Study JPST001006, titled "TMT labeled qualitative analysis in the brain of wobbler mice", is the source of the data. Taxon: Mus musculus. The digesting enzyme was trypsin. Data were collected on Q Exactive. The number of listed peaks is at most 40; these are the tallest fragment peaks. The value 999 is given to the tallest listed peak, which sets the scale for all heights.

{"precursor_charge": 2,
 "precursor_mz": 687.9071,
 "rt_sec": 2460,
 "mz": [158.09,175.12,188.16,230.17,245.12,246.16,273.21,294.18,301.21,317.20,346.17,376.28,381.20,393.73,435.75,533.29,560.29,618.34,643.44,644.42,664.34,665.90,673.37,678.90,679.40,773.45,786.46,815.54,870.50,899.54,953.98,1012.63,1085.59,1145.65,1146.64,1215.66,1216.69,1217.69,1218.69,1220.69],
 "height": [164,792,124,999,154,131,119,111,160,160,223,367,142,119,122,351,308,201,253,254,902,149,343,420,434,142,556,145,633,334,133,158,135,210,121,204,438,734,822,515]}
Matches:
  [+229.1629]-SNELLLLTSR (confidence 99%)
Formula: C57[13C]4H108N15[15N]O19; Calculated mass: 1373.8081 Da; Mass error: -6.2 ppm; Backbone bonds with an ion: 7 of 9; Precursor neutral mass: 1373.800 Da
Annotated peaks:
cleaved tag: 230.17
y1: 175.12
b5: 786.46
parent-NH3++: 679.40
parent-H2O++: 678.90
b4: 673.37
b6: 899.54
b3: 560.29
y3-NH3: 346.17
y1-NH3: 158.09
b1: 317.20
b7: 1012.63
y2-NH3: 245.12
y7: 815.54